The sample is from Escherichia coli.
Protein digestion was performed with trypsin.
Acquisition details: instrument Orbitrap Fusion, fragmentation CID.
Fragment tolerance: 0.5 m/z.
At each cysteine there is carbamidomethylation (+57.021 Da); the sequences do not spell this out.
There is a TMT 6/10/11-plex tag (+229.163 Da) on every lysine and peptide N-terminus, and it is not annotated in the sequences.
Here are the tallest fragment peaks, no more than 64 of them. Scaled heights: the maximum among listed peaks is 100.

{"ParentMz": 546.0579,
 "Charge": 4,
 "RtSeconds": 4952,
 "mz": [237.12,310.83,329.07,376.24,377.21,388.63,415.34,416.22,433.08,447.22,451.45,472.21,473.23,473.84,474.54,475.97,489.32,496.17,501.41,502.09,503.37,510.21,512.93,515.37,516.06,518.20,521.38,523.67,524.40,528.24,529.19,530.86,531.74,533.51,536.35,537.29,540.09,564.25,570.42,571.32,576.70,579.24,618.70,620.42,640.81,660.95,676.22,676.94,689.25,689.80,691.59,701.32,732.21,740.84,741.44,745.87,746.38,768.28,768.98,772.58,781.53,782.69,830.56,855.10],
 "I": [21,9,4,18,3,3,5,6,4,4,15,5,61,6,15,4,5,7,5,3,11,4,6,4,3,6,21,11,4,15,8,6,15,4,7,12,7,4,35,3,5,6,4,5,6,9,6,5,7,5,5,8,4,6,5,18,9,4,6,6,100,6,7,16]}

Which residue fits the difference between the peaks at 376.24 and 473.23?
Between the peaks lies a gap of 96.99, matching proline (P), for which the residue mass is 97.05.

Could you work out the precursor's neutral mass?
Applying (m/z − 1.00728) × 4 yields 2180.202 Da.

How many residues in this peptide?
Peptide length = 16 residues.

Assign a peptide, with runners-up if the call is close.
VGDSLEAQQYGIAFPK (confidence 0.99)

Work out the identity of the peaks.
m/z 376.24: y1
m/z 473.23: y2
m/z 237.12: y2++
m/z 620.42: y3
m/z 310.83: y3++
m/z 329.07: b1
m/z 701.32: b5
m/z 451.45: b7++
m/z 660.95: b10++
m/z 745.87: b12++
m/z 781.53: b13++
m/z 855.10: b14++
m/z 570.42: b9-H2O++
m/z 377.21: y1 isotope

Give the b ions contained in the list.
b1, b5, b7, b10, b12, b13 and b14.

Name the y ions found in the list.
y1, y2 and y3.

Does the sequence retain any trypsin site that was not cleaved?
No site was missed.

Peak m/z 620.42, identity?
You are looking at y3 at m/z 620.42, which corresponds to the last 3 residues (FPK), charge 1+.